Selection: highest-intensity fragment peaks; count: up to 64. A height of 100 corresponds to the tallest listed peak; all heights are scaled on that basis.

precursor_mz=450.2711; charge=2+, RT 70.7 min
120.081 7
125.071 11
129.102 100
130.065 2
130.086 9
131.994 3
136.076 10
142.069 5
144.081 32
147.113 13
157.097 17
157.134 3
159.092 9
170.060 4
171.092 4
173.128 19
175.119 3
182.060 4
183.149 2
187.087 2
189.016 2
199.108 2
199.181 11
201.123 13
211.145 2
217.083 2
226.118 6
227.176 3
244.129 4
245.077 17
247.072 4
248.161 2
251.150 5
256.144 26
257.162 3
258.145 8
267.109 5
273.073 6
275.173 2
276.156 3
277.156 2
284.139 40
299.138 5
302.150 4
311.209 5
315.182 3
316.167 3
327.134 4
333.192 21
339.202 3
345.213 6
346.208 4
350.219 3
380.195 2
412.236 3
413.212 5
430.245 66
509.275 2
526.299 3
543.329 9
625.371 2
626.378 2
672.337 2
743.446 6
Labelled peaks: y1 +K (147.113); y2 +W (333.192); y3 +P (430.245); y4 +I (543.329); y6 +SL (743.446); b2 +GV (157.097); b3 +S (244.129); y1-NH3 (130.086); y2-H2O (315.182); y2-NH3 (316.167); y3-H2O (412.236); y4-NH3 (526.299); b3-H2O (226.118); b4-H2O (339.202); a2 (129.102); internal SL-CO (173.128); internal IP-CO (183.149); internal LI-CO (199.181); internal SL (201.123); internal IP (211.145); internal LI (227.176); internal PW-CO (256.144); internal PW (284.139); immonium W (159.092)
Peptide: GVSLIPWK - 99%
Elemental formula: C44H70N10O10
Theoretical neutral mass: 898.5276 Da
Precursor mass error: +0.0 ppm
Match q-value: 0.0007
Precursor neutral mass: 898.528 Da

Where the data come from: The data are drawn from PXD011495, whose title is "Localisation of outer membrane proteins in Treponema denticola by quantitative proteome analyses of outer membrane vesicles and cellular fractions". The material is from Treponema denticola ATCC 35405. Recorded for this sample: strain: ATCC 35405. The proteins underwent trypsin digestion. Instrument used: Q Exactive.